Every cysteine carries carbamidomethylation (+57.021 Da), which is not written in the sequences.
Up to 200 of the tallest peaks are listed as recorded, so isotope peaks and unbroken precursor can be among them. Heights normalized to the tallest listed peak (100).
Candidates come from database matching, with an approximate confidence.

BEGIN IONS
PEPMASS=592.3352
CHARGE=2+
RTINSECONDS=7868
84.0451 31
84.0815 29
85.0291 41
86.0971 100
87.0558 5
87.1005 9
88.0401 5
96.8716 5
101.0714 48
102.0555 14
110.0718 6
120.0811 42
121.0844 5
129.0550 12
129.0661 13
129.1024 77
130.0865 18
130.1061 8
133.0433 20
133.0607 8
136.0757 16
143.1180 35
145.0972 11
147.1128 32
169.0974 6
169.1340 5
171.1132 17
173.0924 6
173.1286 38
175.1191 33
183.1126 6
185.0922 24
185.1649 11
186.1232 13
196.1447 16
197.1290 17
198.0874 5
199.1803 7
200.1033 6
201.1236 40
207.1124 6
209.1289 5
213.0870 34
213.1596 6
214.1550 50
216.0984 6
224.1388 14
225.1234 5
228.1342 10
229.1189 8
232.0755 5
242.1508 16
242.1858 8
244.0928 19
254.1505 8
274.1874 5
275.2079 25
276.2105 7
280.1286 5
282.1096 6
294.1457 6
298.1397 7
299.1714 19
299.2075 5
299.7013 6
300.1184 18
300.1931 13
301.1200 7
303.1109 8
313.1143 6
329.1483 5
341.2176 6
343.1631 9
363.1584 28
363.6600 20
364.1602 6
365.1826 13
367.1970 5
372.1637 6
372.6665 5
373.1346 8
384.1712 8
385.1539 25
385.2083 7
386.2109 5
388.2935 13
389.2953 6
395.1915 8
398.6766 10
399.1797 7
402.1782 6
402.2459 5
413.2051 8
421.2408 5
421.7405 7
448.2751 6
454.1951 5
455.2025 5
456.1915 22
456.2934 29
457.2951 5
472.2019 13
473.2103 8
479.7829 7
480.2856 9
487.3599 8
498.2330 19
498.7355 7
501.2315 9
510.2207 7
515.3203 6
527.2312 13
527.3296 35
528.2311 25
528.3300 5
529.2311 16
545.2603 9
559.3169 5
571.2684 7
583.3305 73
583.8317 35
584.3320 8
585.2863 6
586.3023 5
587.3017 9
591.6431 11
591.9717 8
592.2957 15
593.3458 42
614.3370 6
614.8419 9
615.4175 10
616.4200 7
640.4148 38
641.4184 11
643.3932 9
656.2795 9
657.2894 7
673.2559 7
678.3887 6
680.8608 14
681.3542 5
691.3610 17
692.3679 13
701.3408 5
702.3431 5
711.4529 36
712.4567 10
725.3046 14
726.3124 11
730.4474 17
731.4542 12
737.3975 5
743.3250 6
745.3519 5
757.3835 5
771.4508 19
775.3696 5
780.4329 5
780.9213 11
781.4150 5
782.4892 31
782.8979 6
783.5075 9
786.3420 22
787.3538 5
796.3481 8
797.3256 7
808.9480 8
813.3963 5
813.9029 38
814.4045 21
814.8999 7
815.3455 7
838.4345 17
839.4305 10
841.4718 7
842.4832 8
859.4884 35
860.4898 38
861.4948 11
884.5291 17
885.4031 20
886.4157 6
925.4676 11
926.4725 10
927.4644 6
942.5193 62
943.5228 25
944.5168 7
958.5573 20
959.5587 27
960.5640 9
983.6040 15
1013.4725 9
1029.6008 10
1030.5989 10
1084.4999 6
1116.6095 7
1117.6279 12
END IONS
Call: QICAALAPALR, confident, 99%
Precursor mass error: +1.3 ppm; Backbone bonds with an ion: 7 of 10; Order not shown by the fragments: Q1-I2, P8-L10
Peak labels:
m/z 84.0451: immonium Q-NH3
m/z 86.0971: immonium L/I
m/z 87.1005: immonium L/I 13C
m/z 101.0714: a1
m/z 133.0433: immonium C(cam)
m/z 175.1191: y1
m/z 214.1550: a2
m/z 224.1388: b2-H2O
m/z 225.1234: b2-NH3
m/z 242.1508: b2
m/z 303.1109: int CAA
m/z 384.1712: b3-H2O
m/z 385.1539: b3-NH3
m/z 402.1782: b3
m/z 456.1915: b4-NH3
m/z 456.2934: y4
m/z 457.2951: y4 13C
m/z 527.2312: b5-NH3
m/z 527.3296: y5
m/z 528.3300: y5 13C
m/z 583.3305: parent-H2O++
m/z 583.8317: parent-H2O++ 13C
m/z 584.3320: parent-H2O++ 13C2
m/z 640.4148: y6
m/z 641.4184: y6 13C
m/z 711.4529: y7
m/z 712.4567: y7 13C
m/z 782.4892: y8
m/z 942.5193: y9
m/z 943.5228: y9 13C

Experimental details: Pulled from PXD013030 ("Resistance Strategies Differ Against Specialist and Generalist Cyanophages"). Recorded for this sample: organism: Synechococcus; treatment: cyanophage infection. The digesting enzyme was trypsin. Spectra from Q Exactive, fragmentation method HCD.